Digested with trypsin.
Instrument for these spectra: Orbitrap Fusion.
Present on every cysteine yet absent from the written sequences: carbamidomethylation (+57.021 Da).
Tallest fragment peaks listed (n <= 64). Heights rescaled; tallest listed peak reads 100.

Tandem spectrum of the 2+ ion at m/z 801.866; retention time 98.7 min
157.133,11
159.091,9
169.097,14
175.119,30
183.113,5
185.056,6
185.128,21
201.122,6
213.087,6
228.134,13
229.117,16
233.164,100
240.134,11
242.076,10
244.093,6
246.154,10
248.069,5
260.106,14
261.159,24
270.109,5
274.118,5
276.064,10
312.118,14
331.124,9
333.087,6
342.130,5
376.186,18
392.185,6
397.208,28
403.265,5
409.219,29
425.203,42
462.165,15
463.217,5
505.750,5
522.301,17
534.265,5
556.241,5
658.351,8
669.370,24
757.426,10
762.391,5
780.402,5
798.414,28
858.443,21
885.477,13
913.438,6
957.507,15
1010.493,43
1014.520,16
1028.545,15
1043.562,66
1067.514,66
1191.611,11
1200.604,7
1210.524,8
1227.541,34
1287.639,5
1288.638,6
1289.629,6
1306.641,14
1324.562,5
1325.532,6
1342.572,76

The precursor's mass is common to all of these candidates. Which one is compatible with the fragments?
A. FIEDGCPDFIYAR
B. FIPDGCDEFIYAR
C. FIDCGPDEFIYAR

Option C. A count of matched b and y ions gives 7 for A, 9 for B and 15 for C.

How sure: 0.99
Ion assignments:
* 175.119 = y1
* 246.154 = y2
* 409.219 = y3
* 522.301 = y4
* 669.370 = y5
* 798.414 = y6
* 913.438 = y7
* 1010.493 = y8
* 505.750 = y8++
* 1067.514 = y9
* 534.265 = y9++
* 1227.541 = y10
* 1342.572 = y11
* 261.159 = b2
* 376.186 = b3
* 780.402 = y6-H2O
* 1210.524 = y10-NH3
* 1324.562 = y11-H2O
* 233.164 = a2
* 201.122 = internal ID-CO
* 213.087 = internal PD
* 229.117 = internal ID
* 248.069 = internal DC-CO
* 270.109 = internal GPD
* 276.064 = internal DC
* 333.087 = internal DCG
* 342.130 = internal PDE
Probable co-eluting peptide: LAIDYAVNNAGIVDR, 2+, precursor 802.43. Ions: b2 185.128, y8 858.443, y9 957.507, y10 1028.545, y11 1191.611, y12 1306.641